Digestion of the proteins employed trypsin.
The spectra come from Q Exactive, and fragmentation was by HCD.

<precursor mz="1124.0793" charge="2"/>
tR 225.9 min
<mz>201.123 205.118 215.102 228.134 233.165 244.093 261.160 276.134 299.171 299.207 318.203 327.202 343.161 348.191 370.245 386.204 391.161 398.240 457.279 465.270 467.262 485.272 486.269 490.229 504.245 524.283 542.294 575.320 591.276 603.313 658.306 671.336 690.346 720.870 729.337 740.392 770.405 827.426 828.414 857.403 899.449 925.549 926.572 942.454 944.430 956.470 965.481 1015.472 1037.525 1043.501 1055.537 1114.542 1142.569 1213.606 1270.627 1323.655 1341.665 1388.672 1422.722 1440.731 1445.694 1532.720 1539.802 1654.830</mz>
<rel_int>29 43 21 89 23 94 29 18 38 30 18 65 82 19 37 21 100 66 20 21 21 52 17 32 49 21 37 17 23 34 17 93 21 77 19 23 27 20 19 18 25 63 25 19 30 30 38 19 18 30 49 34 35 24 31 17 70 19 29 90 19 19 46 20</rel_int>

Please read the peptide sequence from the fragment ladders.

The precursor's neutral mass is 2246.144 Da, given m/z 1124.0793 and charge 2+.

Reading from the C-terminal end, the y series starts at water plus a proton (19.018):
y2 205.118: +186.100 = a gap that may be S + V (this step gives no order)
y3 318.203: +113.085 = L/I
y4 465.270: +147.067 = F
Last y ion to whole peptide (MH+): 1781.88 = a gap, not read here

Here is the b series, read from the N-terminus and starting from a proton (1.007):
b 228.134: +227.127 = a gap that may be A + R, or L/I + N, or Q + V (this step gives no order)
b 327.202: +99.068 = V
b 398.240: +71.038 = A
b 485.272: +87.032 = S
b 542.294: +57.022 = G
b 740.392: +198.098 = a gap that may be P + T (this step gives no order)
b 827.426: +87.034 = S
b 942.454: +115.028 = D
b 1055.537: +113.083 = L/I
b 1142.569: +87.032 = S
b 1270.627: +128.058 = Q
b 1341.665: +71.038 = A
b 1440.731: +99.066 = V
b 1539.802: +99.071 = V
b 1654.830: +115.028 = D

Between the cleavages of b 1654.830 and y 465.270, by the precursor mass: 128.06 = Q

That gives [gap 227.127]VASG[gap 198.098]SDLSQAVVDQFL[gap 186.100]; these steps do not settle the rest. Any L could be I.

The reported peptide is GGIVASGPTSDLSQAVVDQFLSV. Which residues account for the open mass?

GGI weighs 227.127, for the gap of 227.127.
PT weighs 198.100, for the gap of 198.098.
SV weighs 186.100, for the gap of 186.100.
Its calculated mass is 2246.143 Da, and the precursor gives 2246.144.

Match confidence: 0.99
Fragment annotation: {"y2": 205.12, "y3": 318.20, "y4": 465.27, "b3": 228.13, "b4": 327.20, "b5": 398.24, "b6": 485.27, "b7": 542.29, "b9": 740.39, "b10": 827.43, "b11": 942.45, "b12": 1055.54, "b13": 1142.57, "b14": 1270.63, "b15": 1341.67, "b16": 1440.73, "b17": 1539.80, "b18": 1654.83, "y5-18": 575.32, "y6-18": 690.35, "b6-18": 467.26, "b7-18": 524.28, "b12-18": 1037.53, "b15-18": 1323.66, "b16-18": 1422.72, "a4": 299.21, "a5": 370.25, "a6": 457.28, "int. LS": 201.12, "int. VD": 215.10, "int. FL-28": 233.17, "int. DQ": 244.09, "int. FL": 261.16, "int. QF": 276.13, "int. QAV": 299.17, "int. VDQ": 343.16, "int. FLS": 348.19, "int. SQAV": 386.20, "int. DQF": 391.16, "int. VDQF": 490.23, "int. DQFL": 504.25}